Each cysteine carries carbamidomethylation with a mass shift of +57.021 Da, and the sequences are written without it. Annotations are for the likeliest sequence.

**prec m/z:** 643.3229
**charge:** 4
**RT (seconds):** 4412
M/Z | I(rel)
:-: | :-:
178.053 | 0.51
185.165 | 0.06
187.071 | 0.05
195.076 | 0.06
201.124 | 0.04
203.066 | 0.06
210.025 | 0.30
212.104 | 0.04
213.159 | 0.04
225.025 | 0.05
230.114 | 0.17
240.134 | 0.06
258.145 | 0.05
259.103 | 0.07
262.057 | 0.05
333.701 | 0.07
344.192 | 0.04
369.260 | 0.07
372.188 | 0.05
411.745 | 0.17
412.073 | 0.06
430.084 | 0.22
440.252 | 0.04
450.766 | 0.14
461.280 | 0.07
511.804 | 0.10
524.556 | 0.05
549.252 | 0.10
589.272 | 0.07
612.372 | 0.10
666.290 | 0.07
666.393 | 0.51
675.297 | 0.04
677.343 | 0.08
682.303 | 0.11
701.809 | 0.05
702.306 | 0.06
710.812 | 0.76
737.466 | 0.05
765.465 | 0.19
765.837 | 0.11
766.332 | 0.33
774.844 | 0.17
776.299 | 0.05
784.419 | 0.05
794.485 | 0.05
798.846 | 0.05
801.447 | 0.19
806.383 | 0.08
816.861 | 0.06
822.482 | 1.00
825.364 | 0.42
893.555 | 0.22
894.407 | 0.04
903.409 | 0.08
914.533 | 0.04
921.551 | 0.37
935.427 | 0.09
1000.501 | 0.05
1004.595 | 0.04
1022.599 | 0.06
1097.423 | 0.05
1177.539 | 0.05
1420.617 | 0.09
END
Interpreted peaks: 185.17 [a2], 187.07 [y2-H2O], 201.12 [int(VT)], 203.07 [int(SD)], 212.10 [int(TQ-H2O)], 213.16 [b2], 230.11 [int(TQ)], 240.13 [int(EK-H2O)], 258.15 [int(EK)], 333.70 [b6(2+)], 369.26 [b3], 411.75 [b8(2+)], 461.28 [b9(2+)], 511.80 [b10(2+)], 549.25 [y5], 589.27 [y10(2+)], 666.39 [b6], 677.34 [y6], 682.30 [y12(2+)], 701.81 [y13-H2O(2+)], 702.31 [y13-NH3(2+)], 710.81 [y13(2+)], 737.47 [a7], 765.47 [b7], 765.84 [y14-H2O(2+)], 766.33 [y14-NH3(2+)], 774.84 [y14(2+)], 794.49 [a8], 806.38 [y7], 816.86 [y15-NH3(2+)], 822.48 [b8], 825.36 [y15(2+)], 893.56 [a9], 894.41 [y17-H2O(2+)], 903.41 [y17(2+)], 921.55 [b9], 935.43 [y8], 1004.60 [b10-H2O], 1022.60 [b10], 1177.54 [y10], 1420.62 [y13]
ID: VIRPAEVGVTQGGENQEEKKESDA
Assignment confidence: 99%
Competing matches: nothing close
Mods: none
Chemical formula: C106H176N32O42
Calculated mass: 2569.2620 Da
Error: +0.2 ppm
Neutral mass: 2569.262 Da

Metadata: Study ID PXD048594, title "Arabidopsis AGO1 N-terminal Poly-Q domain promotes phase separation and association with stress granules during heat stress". Organism: Arabidopsis thaliana. Sample details: material: seedlings, GFP immunoprecipitate. The protease here was trypsin. MS used: Q Exactive Plus.